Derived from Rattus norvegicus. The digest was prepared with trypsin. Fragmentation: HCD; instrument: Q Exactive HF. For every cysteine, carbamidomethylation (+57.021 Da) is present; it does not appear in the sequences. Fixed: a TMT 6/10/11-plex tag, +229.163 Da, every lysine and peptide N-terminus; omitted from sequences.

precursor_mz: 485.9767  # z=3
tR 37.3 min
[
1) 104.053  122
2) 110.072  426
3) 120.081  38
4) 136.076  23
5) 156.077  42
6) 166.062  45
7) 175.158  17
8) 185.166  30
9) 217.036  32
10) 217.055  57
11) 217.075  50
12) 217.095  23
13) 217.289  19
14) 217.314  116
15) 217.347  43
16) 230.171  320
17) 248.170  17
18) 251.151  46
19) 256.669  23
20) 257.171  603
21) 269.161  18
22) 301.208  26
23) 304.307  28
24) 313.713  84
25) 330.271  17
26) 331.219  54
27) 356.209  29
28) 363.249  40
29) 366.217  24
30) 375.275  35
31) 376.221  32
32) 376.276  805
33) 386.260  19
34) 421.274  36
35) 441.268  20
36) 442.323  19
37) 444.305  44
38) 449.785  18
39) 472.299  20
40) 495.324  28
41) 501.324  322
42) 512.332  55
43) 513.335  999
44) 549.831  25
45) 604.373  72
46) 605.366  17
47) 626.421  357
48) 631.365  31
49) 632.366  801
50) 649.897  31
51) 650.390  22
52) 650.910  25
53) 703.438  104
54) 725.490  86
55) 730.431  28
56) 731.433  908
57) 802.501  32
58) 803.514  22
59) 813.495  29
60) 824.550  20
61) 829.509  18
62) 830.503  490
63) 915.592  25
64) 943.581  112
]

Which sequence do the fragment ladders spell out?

The precursor's neutral mass is 1454.908 Da, given m/z 485.9767 and charge 3+.

y ions, from the C-terminus, starting at water plus a proton (19.018):
y1 376.276: +357.258 = K(+229.16)
y2 513.335: +137.059 = H
y3 626.421: +113.086 = L/I
y4 725.490: +99.069 = V
y5 824.550: +99.060 = V
Last y ion to MH+: 631.37 = a gap, not read here

The b-ion series, read from the N-terminus, with a start of 1.007 (one proton):
b1 331.219: +330.212 = T with the terminal +229.16
b2 444.305: +113.086 = L/I
b3 501.324: +57.019 = G
b4 632.366: +131.042 = M
b5 731.433: +99.067 = V
b6 830.503: +99.070 = V
b7 943.581: +113.078 = L/I
From the final b ion to the whole peptide (MH+ minus water): 494.32 = tentatively H + K(+229.16), order unknown

The sequence assigned to this spectrum is TIGMVVIHK, and its computed mass is 1454.905 Da. Note that the steps do not separate L from I.

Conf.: 99%
What each peak is:
104.05	M immonium
110.07	H immonium
230.17	whole tag
251.15	int. IH
257.17	y2(2+)
313.71	y3(2+)
331.22	b1
363.25	y4(2+)
376.28	y1
444.31	b2
495.32	y2-H2O
501.32	b3
513.34	y2
604.37	a4
626.42	y3
632.37	b4
703.44	a5
725.49	y4
731.43	b5
824.55	y5
830.50	b6
915.59	a7
943.58	b7